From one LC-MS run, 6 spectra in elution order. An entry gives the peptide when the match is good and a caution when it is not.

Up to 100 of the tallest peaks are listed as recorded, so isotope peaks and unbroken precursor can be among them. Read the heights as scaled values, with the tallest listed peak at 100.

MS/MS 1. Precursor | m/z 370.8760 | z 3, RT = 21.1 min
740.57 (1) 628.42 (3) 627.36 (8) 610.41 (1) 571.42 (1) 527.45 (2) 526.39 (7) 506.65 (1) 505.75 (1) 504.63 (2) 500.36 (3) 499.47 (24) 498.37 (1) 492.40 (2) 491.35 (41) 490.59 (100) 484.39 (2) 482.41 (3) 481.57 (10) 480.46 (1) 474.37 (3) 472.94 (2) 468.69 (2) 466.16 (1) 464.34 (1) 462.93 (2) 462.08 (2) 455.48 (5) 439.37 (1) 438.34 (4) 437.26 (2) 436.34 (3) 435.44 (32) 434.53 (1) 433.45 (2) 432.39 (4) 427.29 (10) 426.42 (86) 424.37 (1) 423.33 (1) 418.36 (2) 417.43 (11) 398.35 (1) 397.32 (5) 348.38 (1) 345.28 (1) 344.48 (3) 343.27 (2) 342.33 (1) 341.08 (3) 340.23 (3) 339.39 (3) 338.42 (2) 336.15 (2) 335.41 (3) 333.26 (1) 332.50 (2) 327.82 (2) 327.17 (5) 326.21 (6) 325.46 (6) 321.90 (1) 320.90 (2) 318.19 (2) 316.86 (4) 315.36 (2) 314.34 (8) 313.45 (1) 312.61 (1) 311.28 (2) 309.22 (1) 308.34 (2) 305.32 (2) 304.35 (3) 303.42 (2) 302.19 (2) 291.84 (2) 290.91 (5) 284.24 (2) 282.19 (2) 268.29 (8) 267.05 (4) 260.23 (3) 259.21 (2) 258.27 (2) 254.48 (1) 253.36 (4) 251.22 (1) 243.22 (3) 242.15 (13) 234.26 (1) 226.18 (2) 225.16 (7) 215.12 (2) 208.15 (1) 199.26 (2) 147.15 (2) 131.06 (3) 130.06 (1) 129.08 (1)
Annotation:
147.15,y(1)
260.23,y(2)
397.32,y(3)
526.39,y(4)
627.36,y(5)
314.34,y(5)++
435.44,y(7)++
499.47,y(8)++
242.15,b(2)
426.42,b(7)++
225.16,b(2)-NH3
417.43,b(7)-H2O++
343.27,a(3)
398.35,y(3) iso1
527.45,y(4) iso1
628.42,y(5) iso1
Match: IQELTEHLK, 0.99
Elemental formula: C49H83N13O16; Intensity explained: 39%; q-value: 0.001; Residues whose order the peaks leave open: E3-L4

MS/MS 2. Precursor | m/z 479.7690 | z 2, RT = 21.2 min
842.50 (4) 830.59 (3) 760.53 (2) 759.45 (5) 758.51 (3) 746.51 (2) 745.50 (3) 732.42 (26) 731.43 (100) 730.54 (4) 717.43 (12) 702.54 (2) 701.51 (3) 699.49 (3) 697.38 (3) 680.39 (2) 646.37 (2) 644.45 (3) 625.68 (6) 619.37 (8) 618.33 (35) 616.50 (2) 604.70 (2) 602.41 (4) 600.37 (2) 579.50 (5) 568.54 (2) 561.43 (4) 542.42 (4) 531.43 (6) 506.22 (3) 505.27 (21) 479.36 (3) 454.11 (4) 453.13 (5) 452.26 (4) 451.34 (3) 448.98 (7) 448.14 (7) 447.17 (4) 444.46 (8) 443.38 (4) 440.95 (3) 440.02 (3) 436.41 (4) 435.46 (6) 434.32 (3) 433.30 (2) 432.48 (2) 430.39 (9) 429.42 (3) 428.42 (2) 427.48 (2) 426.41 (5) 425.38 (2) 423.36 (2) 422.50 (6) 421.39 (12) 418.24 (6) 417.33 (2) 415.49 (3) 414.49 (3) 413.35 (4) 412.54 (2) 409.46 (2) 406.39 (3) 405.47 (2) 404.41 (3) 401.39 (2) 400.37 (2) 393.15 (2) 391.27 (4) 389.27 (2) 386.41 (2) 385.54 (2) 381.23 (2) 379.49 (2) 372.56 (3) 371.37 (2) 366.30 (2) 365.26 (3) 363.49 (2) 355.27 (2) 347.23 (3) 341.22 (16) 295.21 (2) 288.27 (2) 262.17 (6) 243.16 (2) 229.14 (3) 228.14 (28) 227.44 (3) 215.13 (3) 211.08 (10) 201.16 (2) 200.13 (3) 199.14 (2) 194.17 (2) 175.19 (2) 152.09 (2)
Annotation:
175.19,y(1)
262.17,y(2)
391.27,y(3)
505.27,y(4)
618.33,y(5)
731.43,y(6)
430.39,y(7)++
228.14,b(2)
341.22,b(3)
697.38,b(6)
600.37,y(5)-H2O
842.50,y(7)-NH3
421.39,y(7)-H2O++
211.08,b(2)-NH3
680.39,b(6)-NH3
200.13,a(2)
506.22,y(4) iso1
619.37,y(5) iso1
732.42,y(6) iso1
Match: VQLLNESR, 0.99
Elemental formula: C40H71N13O14; Intensity explained: 52%; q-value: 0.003; Residues whose order the peaks leave open: none

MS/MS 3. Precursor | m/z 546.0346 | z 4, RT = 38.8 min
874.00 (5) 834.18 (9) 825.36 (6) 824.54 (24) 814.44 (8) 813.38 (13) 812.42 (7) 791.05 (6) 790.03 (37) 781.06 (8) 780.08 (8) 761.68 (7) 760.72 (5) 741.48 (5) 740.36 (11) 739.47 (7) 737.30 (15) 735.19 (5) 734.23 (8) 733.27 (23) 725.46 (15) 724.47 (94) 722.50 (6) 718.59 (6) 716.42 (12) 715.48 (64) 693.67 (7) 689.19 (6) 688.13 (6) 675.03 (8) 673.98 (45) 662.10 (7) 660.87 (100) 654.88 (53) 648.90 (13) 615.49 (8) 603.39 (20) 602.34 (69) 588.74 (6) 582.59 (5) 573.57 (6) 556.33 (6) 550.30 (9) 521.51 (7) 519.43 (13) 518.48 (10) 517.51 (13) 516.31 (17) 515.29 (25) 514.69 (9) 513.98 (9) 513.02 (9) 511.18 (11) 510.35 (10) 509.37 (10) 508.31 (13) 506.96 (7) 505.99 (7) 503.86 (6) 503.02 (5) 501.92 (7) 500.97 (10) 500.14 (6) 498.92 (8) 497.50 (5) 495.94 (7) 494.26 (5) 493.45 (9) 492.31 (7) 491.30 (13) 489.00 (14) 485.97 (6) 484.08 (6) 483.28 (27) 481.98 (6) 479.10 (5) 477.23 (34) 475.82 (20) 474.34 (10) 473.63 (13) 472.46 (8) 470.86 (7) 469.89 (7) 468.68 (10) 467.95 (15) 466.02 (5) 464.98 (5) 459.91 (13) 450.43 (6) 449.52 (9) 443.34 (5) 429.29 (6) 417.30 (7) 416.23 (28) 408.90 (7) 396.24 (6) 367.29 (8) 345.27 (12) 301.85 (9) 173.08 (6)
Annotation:
345.27,y(3)
416.23,y(4)
515.29,y(5)
602.34,y(6)
301.85,y(6)++
733.27,y(7)
722.50,y(13)++
660.87,y(18)+++
737.30,b(7)
673.98,b(12)++
724.47,b(13)++
790.03,b(14)++
715.48,b(13)-H2O++
781.06,b(14)-H2O++
824.54,b(15)-H2O++
417.30,y(4) iso1
603.39,y(6) iso1
734.23,y(7) iso1
Match: TVGHNIDLRPNETMSVAPTK at M+1, 0.99
Elemental formula: C92H154N28O31S; Intensity explained: 43%; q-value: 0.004; Residues whose order the peaks leave open: T1-V2, G3-D7, L8-E12, P18-K20

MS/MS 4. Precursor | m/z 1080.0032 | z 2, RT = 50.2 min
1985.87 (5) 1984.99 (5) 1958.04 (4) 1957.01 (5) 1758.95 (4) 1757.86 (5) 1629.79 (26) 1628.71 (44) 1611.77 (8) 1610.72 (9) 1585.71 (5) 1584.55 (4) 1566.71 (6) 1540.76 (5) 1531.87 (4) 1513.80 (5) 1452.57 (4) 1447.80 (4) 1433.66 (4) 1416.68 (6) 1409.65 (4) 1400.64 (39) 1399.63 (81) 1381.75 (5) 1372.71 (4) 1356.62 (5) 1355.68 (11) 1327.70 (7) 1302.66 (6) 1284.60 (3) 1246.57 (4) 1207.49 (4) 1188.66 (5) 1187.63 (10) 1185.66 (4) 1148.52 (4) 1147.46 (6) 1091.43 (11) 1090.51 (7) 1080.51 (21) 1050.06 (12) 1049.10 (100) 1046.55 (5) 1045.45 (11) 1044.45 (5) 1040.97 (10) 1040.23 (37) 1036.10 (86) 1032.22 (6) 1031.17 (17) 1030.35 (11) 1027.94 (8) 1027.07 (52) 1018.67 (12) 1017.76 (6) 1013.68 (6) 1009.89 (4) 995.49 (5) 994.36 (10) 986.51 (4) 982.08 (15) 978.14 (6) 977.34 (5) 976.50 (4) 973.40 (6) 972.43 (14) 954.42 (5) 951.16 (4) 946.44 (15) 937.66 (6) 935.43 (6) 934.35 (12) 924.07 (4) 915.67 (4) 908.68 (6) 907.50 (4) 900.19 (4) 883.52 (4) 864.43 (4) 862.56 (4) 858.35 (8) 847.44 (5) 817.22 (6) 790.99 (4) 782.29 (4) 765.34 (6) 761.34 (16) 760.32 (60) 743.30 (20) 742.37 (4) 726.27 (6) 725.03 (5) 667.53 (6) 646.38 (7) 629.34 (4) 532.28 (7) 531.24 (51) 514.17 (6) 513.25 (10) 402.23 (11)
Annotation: no ion series assigned
Match: not identified

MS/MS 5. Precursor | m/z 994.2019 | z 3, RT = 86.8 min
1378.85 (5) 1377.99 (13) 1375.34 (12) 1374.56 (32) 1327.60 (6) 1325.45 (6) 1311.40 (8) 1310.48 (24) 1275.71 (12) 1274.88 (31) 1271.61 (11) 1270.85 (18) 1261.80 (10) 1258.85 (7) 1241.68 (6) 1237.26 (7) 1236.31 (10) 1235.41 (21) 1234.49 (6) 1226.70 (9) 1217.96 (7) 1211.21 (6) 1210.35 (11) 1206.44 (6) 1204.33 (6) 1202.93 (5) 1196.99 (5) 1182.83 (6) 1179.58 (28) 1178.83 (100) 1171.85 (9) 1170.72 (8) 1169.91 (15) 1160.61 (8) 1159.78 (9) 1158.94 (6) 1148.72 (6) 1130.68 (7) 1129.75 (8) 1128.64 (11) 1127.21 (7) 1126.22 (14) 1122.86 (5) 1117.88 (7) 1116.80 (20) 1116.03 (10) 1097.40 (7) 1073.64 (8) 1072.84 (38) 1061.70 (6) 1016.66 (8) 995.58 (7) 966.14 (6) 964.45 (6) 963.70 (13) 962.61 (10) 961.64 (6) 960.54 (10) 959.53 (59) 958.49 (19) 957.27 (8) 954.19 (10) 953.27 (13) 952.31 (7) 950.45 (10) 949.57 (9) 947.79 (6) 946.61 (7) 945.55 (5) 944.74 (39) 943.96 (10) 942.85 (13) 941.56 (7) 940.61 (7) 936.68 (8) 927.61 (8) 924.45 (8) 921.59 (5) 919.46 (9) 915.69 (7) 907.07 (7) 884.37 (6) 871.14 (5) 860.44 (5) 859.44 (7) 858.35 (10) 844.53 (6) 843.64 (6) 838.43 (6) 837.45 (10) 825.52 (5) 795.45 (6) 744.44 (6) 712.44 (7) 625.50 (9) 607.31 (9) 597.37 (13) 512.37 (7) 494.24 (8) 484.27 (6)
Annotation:
837.45,y(8)
950.45,y(9)
1097.40,y(10)
959.53,y(17)++
1178.83,y(21)++
1235.41,y(22)++
1270.85,y(23)++
1377.99,y(25)++
512.37,b(5)
625.50,b(6)
825.52,b(15)++
942.85,b(17)++
1072.84,b(19)++
1116.03,b(20)++
1159.78,b(21)++
1210.35,b(22)++
1274.88,b(23)++
1310.48,b(24)++
1374.56,b(25)++
1261.80,y(23)-H2O++
494.24,b(5)-H2O
838.43,y(8) iso1
Match: LITLAIPVNKPGRFESFFLSSTEAQQS, 0.99
Elemental formula: C136H214N34O41; Intensity explained: 40%; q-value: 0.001; Cleavage: one end was not made by the enzyme; Residues whose order the peaks leave open: T3-L4, P7-K10, P11-E15, S16-F17, Q26-S27

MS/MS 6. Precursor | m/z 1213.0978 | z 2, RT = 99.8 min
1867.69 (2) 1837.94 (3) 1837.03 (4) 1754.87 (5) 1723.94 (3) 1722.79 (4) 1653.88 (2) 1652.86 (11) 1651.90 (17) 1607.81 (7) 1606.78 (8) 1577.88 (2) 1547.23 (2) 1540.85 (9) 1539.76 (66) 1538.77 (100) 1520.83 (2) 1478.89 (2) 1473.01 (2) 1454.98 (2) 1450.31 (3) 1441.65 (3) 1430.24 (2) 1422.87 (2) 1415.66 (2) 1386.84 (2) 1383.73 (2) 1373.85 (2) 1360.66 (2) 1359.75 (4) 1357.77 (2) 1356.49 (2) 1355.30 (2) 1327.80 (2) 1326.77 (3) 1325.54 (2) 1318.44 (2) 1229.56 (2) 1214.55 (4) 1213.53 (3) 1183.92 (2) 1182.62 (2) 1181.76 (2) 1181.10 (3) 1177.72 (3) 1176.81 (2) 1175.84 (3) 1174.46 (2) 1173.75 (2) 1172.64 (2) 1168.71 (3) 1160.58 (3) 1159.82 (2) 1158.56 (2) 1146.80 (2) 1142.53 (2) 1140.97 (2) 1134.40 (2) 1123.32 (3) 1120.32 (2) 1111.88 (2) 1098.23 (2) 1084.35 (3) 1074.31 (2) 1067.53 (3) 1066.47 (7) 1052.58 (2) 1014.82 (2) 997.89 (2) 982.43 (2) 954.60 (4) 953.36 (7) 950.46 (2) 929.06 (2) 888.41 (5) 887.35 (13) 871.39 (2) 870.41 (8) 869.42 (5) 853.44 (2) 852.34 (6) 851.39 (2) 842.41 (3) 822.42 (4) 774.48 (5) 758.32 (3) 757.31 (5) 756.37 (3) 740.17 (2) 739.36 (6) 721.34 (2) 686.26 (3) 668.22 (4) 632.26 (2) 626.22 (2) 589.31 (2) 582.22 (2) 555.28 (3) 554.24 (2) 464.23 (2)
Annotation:
822.42,y(7)
953.36,y(8)
1066.47,y(9)
1326.77,y(11)
1441.65,y(12)
1538.77,y(13)
1651.90,y(14)
1722.79,y(15)
1837.03,y(16)
1177.72,y(21)++
774.48,b(8)
887.35,b(9)
1359.75,b(13)
686.26,b(7)-NH3
756.37,b(8)-H2O
757.31,b(8)-NH3
869.42,b(9)-H2O
870.41,b(9)-NH3
758.32,b(8)-NH3 iso1
871.39,b(9)-NH3 iso1
888.41,b(9) iso1
1067.53,y(9) iso1
1327.80,y(11) iso1
1360.66,b(13) iso1
1539.76,y(13) iso1
1652.86,y(14) iso1
1723.94,y(15) iso1
1837.94,y(16) iso1
Match: AMSGELNALPDIFLMDDQVFAK, 0.99
Elemental formula: C108H169N25O34S2; Intensity explained: 62%; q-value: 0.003; Cleavage: one end was not made by the enzyme; Residues whose order the peaks leave open: M2-L6, I12-F13, D16-K22

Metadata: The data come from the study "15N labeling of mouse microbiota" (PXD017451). The sample: organism: Mus musculus gut microbiota; material: stool; treatment: 15N-labelled diet; mixture: labelled sample plus unlabelled day 0 reference. The enzyme used for digestion was trypsin. For these measurements the instrument was LTQ Orbitrap Elite and fragmentation was done by CID. Low-resolution MS/MS; allow 0.5 m/z on fragment masses.